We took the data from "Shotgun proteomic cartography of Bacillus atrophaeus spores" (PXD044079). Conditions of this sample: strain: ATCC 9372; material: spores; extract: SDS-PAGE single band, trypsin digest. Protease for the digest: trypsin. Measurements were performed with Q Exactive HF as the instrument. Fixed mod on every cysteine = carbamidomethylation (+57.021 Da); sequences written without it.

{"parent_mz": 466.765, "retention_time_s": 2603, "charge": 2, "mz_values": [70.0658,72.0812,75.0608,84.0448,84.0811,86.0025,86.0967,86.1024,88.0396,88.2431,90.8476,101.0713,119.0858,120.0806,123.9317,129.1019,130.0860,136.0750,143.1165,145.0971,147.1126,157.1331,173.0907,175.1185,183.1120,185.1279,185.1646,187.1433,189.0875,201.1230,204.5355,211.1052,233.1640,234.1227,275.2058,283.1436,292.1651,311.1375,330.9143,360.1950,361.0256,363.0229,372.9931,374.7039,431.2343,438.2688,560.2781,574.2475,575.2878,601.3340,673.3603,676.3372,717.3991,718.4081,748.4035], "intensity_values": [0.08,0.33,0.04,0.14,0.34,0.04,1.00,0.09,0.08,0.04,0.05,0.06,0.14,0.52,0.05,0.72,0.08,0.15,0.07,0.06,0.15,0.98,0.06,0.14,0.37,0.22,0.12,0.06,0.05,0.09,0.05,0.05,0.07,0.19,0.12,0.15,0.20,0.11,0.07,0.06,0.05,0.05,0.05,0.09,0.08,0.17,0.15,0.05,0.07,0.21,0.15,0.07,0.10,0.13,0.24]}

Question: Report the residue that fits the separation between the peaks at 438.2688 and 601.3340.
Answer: The two peaks differ by 163.0652; this matches tyrosine (Y), residue mass 163.0633.

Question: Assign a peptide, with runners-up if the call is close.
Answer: ALFYYKK (0.99)

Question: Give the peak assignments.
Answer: 84.0811 [immonium K-NH3]; 86.0967 [immonium L/I]; 120.0806 [immonium F]; 129.1019 [y1-H2O]; 130.0860 [y1-NH3]; 136.0750 [immonium Y]; 147.1126 [y1]; 157.1331 [a2]; 185.1279 [b2]; 275.2058 [y2]; 283.1436 [internal FY-CO]; 292.1651 [internal YK]; 311.1375 [internal FY]; 374.7039 [y5²⁺]; 438.2688 [y3]; 601.3340 [y4]; 748.4035 [y5]
Probable second peptide in the scan: NFIEANAR, 2+, precursor 467.74. Ions: 175.1185 [y1]; 360.1950 [y3]; 431.2343 [y4]; 560.2781 [y5]; 673.3603 [y6]